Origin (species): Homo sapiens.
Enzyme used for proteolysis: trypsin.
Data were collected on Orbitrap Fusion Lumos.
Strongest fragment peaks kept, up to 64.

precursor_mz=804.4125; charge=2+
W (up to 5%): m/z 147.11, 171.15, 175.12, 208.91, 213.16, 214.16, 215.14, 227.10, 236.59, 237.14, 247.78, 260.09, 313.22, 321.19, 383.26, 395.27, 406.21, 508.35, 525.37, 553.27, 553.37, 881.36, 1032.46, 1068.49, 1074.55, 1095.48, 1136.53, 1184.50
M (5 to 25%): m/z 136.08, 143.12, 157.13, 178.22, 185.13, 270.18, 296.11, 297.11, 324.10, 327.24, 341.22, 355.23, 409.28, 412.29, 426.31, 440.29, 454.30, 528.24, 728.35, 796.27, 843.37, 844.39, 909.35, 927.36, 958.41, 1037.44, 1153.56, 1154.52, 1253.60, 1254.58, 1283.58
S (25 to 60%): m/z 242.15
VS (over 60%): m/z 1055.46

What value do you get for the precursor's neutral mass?
1606.810 Da, which is the difference m/z − 1.00728 multiplied by 2.

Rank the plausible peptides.
LAGIVVPN[+0.9840]DGNC[+57.0215]HLK - 0.98

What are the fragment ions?
y_1 (147.11) | a_2 (157.13) | b_2 (185.13) | internal-IV (213.16) | a_3 (214.16) | b_3 (242.15) | internal-GIV (270.18) | a_4 (327.24) | internal-AGIV (341.22) | b_4 (355.23) | internal-IVVP (409.28) | a_5 (426.31) | b_5 (454.30) | a_6 (525.37) | y_9^2+ (528.24) | b_6 (553.37) | y_6 (728.35) | y_7 (843.37) | y_8 (958.41) | y_9-H2O (1037.44) | y_9 (1055.46) | y_10-H2O (1136.53) | y_10 (1154.52) | y_11 (1253.60)

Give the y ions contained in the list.
y1, y6, y7, y8, y9, y10 and y11.

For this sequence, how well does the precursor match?
-2.0 ppm, based on a calculated m/z of 804.4141.